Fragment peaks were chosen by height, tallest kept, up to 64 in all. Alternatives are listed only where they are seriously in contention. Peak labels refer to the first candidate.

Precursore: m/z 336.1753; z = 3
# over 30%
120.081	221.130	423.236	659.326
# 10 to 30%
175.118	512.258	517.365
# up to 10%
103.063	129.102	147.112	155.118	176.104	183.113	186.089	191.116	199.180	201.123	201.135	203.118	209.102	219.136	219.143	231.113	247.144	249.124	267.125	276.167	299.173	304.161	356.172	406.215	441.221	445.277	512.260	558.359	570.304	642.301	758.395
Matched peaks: y1 +R 175.118, y2 +E 304.161, y3 +H 441.221, y4 +A 512.258, y5 +F 659.326, y6 +V 758.395, b2 +FT 249.124, y5-NH3 642.301, b2-H2O 231.113, a2 221.130, TV-H2O internal 183.113, TV internal 201.123, AH internal 209.102, VF internal 247.144, FAH internal 356.172, immonium F 120.081
Call: FTVFAHER, 99%
Calculated monoisotopic mass: 1005.5032 Da
Precursor mass error: +0.8 ppm

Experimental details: Peptides were produced with trypsin as the protease.